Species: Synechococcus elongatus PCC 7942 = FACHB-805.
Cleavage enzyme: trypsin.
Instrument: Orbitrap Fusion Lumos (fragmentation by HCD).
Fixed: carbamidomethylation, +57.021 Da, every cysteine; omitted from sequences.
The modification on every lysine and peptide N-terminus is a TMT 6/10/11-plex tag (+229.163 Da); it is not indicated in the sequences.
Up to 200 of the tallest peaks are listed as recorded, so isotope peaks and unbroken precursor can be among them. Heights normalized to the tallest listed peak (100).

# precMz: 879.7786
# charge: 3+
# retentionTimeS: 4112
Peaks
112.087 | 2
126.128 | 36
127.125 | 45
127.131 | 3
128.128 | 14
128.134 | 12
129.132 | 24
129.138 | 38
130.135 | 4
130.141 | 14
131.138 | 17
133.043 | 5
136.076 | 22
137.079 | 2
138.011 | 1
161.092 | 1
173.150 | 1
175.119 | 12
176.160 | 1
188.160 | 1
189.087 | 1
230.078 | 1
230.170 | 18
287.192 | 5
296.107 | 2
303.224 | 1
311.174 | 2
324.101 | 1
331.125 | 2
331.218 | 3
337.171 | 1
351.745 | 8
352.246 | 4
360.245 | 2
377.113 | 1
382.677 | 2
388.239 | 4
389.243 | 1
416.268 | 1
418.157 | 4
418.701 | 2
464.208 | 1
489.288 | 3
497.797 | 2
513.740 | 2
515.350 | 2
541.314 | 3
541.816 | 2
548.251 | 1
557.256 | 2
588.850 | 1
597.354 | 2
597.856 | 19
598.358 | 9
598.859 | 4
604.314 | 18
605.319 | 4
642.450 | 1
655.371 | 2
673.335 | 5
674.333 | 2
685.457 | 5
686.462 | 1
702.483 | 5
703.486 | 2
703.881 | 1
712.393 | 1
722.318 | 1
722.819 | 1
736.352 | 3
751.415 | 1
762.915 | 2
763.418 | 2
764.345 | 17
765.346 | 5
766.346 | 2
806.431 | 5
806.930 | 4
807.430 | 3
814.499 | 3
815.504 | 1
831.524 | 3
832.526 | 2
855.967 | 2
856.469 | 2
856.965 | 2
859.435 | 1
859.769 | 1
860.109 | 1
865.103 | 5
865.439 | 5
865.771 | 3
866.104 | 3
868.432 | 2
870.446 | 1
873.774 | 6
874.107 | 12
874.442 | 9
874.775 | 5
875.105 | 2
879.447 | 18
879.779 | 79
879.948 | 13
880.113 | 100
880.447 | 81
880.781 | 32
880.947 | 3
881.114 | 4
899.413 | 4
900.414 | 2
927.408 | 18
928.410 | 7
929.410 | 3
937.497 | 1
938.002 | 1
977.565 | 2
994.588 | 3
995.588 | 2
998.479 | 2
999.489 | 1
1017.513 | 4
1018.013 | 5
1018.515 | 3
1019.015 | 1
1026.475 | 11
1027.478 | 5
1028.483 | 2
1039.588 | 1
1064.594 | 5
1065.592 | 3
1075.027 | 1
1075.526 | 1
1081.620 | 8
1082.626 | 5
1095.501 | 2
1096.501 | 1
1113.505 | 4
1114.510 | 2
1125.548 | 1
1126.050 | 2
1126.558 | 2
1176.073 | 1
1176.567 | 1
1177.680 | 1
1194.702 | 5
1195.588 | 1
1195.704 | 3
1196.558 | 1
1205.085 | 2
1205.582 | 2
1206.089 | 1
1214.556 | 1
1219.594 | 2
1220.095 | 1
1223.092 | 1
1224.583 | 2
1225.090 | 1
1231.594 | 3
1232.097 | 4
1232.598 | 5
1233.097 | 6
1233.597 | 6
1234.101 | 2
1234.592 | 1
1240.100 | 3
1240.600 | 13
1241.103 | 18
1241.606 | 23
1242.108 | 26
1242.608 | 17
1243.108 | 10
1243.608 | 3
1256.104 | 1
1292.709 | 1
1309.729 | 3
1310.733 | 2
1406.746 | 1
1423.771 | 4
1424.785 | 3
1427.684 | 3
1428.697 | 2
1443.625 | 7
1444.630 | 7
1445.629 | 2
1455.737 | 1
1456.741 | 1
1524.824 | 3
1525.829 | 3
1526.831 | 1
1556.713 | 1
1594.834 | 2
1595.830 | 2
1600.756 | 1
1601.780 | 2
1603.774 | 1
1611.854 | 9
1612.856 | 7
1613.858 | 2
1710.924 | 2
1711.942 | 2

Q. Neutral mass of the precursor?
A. The calculation (m/z − 1.00728) × 3 returns 2636.314 Da.

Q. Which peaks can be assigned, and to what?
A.
- 175.119: y1
- 702.483: y4
- 351.745: y4(2+)
- 831.524: y5
- 416.268: y5(2+)
- 994.588: y6
- 497.797: y6(2+)
- 1081.620: y7
- 541.314: y7(2+)
- 1194.702: y8
- 597.856: y8(2+)
- 1309.729: y9
- 655.371: y9(2+)
- 1423.771: y10
- 712.393: y10(2+)
- 1524.824: y11
- 762.915: y11(2+)
- 1611.854: y12
- 806.431: y12(2+)
- 1710.924: y13
- 855.967: y13(2+)
- 937.497: y14(2+)
- 1017.513: y15(2+)
- 1075.027: y16(2+)
- 1125.548: y17(2+)
- 1176.073: y18(2+)
- 287.192: b1
- 388.239: b2
- 489.288: b3
- 604.314: b4
- 764.345: b5
- 927.408: b6
- 1026.475: b7
- 1113.505: b8
- 1214.556: b9
- 1443.625: b11
- 1556.713: b12
- 515.350: y2-NH3
- 685.457: y4-NH3
- 814.499: y5-NH3
- 977.565: y6-NH3
- 1064.594: y7-NH3
- 1177.680: y8-NH3
- 588.850: y8-H2O(2+)
- 1292.709: y9-NH3
- 1406.746: y10-NH3
- 703.881: y10-NH3(2+)
- 1594.834: y12-NH3
- 1095.501: b8-H2O
- 360.245: a2
- 736.352: a5
- 899.413: a6
- 998.479: a7
- 873.774: precursor-H2O(3+)
- 874.107: precursor-NH3(3+)
- 879.779: precursor(3+)
- 161.092: int ST-CO
- 189.087: int ST
- 230.078: int ND
- 296.107: int CY-CO
- 324.101: int CY
- 331.125: int TND
- 377.113: int TDC
- 418.157: int STND
- 112.087: imm R-NH3
- 133.043: imm C(cam)
- 136.076: imm Y
- 230.170: whole tag
- 126.128: reporter ion
- 127.125: reporter ion
- 127.131: reporter ion
- 128.128: reporter ion
- 128.134: reporter ion
- 129.132: reporter ion
- 129.138: reporter ion
- 130.135: reporter ion
- 130.141: reporter ion
- 131.138: reporter ion
- 137.079: imm Y isotope
- 352.246: y4(2+) isotope
- 389.243: b2 isotope
- 541.816: y7(2+) isotope
- 598.358: y8(2+) isotope
- 598.859: y8(2+) 2nd isotope
- 605.319: b4 isotope
- 686.462: y4-NH3 isotope
- 703.486: y4 isotope
- 763.418: y11(2+) isotope
- 765.346: b5 isotope
- 766.346: b5 2nd isotope
- 806.930: y12(2+) isotope
- 807.430: y12(2+) 2nd isotope
- 815.504: y5-NH3 isotope
- 832.526: y5 isotope
- 856.469: y13(2+) isotope
- 856.965: y13(2+) 2nd isotope
- 874.442: precursor-NH3(3+) isotope
- 874.775: precursor-NH3(3+) 2nd isotope
- 875.105: precursor-NH3(3+) 3rd isotope
- 880.113: precursor(3+) isotope
- 880.447: precursor(3+) 2nd isotope
- 880.781: precursor(3+) 3rd isotope
- 900.414: a6 isotope
- 928.410: b6 isotope
- 929.410: b6 2nd isotope
- 938.002: y14(2+) isotope
- 995.588: y6 isotope
- 999.489: a7 isotope
- 1018.013: y15(2+) isotope
- 1018.515: y15(2+) 2nd isotope
- 1019.015: y15(2+) 3rd isotope
- 1027.478: b7 isotope
- 1028.483: b7 2nd isotope
- 1065.592: y7-NH3 isotope
- 1075.526: y16(2+) isotope
- 1082.626: y7 isotope
- 1096.501: b8-H2O isotope
- 1114.510: b8 isotope
- 1126.050: y17(2+) isotope
- 1126.558: y17(2+) 2nd isotope
- 1176.567: y18(2+) isotope
- 1195.704: y8 isotope
- 1310.733: y9 isotope
- 1424.785: y10 isotope
- 1444.630: b11 isotope
- 1445.629: b11 2nd isotope
- 1525.829: y11 isotope
- 1526.831: y11 2nd isotope
- 1595.830: y12-NH3 isotope
- 1612.856: y12 isotope
- 1613.858: y12 2nd isotope
- 1711.942: y13 isotope

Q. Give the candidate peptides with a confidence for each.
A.
- GTTDCYVSTNDLSYEGLKR	99%

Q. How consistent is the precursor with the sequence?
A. Referenced to the computed m/z of 879.7792, the error is -0.7 ppm.

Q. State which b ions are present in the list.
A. b1, b2, b3, b4, b5, b6, b7, b8, b9, b11 and b12.